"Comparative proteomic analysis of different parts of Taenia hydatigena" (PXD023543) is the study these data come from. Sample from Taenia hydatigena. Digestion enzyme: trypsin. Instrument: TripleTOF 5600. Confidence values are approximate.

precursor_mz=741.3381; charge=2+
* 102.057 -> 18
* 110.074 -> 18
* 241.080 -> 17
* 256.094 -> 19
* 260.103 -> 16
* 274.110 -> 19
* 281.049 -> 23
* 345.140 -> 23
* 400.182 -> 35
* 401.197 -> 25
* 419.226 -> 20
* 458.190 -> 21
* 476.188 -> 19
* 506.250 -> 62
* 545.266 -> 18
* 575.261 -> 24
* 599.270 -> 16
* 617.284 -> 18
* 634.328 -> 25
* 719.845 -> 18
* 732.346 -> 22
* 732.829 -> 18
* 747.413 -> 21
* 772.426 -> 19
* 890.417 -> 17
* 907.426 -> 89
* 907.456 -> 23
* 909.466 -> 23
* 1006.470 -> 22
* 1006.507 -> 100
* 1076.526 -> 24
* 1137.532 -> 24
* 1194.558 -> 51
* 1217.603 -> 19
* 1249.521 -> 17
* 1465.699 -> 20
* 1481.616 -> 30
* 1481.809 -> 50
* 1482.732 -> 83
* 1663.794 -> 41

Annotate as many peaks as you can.
102.06,imm(E)
345.14,b4
419.23,y4
476.19,b5
506.25,y5
617.28,y6-NH3
732.35,parent-H2O^2
732.83,parent-NH3^2
747.41,y7
890.42,y8-NH3
907.43,y8
1006.51,y9
1137.53,y10
1194.56,y11

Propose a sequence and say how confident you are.
* ASEGMVC[+57.0215]LQSGTNK [0.99]

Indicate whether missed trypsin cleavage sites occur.
No missed cleavages.

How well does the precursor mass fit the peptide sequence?
Computed m/z 741.3398, giving -2.3 ppm error.

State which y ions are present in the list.
y4, y5, y7, y8, y9, y10 and y11.

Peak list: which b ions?
b4 and b5.